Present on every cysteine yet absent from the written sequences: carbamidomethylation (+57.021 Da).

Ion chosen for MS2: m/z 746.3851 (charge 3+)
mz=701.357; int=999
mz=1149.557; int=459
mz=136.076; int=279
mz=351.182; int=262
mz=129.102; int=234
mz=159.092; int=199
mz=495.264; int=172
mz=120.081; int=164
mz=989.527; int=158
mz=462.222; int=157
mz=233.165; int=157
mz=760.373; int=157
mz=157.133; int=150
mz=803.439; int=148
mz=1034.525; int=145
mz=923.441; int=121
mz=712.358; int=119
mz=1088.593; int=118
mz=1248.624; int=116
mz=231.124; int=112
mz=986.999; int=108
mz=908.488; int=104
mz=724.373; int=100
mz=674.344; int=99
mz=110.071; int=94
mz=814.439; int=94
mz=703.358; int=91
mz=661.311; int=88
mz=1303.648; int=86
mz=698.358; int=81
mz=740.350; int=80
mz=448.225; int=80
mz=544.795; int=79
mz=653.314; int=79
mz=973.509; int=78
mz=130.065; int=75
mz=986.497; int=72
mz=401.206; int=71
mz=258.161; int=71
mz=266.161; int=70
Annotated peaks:
  701.357 y6
  351.182 y6 2+
  814.439 y7 +I
  1034.525 y9 +GY
  1149.557 y10 +D
  1248.624 y11 +V
  986.497 y17 2+
  266.161 b2 +KH
  803.439 b7
  989.527 b8 +W
  495.264 b8 2+
  1088.593 b9 +V
  544.795 b9 2+
  712.358 b12 2+ +DGY
  703.358 b12-H2O 2+
  760.373 b13-NH3 2+
  110.071 imm. H
  136.076 imm. Y
  159.092 imm. W
  986.999 y17 2+ 13C
Peptide matches: {"KHPPETIWVDGYIPQTEAR": "90%"}
Formula: C102H153N27O30
Calculated mass: 2236.1277 Da
Share of listed intensity explained: 64%
Bonds covered: 7 of 18
Measured neutral mass: 2236.133 Da

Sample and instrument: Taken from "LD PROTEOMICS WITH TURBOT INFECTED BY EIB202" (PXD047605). The specimen is from Scophthalmus maximus. Conditions of this sample: material: liver lipid droplets; time: 48 hours post-injection; treatment: PBS injection (control). The peptides result from digestion with trypsin. The instrument was Q Exactive HF, and the fragmentation method was HCD.